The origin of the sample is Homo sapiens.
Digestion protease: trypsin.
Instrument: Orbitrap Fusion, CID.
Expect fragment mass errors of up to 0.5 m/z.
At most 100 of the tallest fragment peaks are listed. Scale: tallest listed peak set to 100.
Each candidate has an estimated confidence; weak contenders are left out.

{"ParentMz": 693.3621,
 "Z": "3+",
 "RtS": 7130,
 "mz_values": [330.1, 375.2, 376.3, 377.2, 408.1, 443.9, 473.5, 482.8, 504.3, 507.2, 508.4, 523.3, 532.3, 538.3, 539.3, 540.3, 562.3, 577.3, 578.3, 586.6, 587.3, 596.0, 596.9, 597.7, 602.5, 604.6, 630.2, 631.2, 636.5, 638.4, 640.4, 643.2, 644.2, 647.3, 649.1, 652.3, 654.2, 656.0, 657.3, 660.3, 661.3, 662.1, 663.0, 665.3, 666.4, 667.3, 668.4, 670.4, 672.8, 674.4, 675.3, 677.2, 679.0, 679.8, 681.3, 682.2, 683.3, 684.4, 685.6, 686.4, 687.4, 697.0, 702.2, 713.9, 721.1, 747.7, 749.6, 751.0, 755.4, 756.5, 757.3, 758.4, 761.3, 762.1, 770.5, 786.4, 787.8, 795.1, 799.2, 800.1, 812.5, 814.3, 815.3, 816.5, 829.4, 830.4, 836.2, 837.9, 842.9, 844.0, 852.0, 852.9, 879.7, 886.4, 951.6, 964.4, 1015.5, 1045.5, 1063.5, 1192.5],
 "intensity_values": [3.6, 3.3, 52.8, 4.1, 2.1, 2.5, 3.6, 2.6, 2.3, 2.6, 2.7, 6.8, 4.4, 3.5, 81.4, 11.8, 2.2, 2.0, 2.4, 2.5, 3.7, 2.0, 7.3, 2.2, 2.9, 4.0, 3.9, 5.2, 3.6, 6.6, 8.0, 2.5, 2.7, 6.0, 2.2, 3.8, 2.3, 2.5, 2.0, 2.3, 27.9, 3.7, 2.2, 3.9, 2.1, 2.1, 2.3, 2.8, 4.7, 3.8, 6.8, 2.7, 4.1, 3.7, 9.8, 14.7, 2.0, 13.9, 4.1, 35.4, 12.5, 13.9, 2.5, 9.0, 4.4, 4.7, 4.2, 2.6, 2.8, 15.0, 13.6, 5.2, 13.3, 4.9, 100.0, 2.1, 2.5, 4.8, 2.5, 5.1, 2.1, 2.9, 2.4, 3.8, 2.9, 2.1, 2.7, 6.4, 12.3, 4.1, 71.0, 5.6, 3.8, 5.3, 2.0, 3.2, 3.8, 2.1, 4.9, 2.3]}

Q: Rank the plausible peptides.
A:
1) NHGVVALGDTVEEAFYK[TMT6plex] [99%]

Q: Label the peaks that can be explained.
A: 770.5 = b15^2+, 539.3 = y2, 852.0 = b16^2+, 376.3 = y1, 686.4 = y3, 661.3 = b13^2+, 697.0 = b14^2+, 761.3 = b15-18^2+, 687.4 = y3 13C, 842.9 = b16-18^2+, 540.3 = y2 13C, 886.4 = y5, 1063.5 = b11, 377.2 = y1 13C, 1015.5 = y6, 964.4 = b10, 507.2 = b5, 578.3 = b6, 1192.5 = b12

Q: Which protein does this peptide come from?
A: Beta-adducin (ADD2, P35612), residues 289 to 305.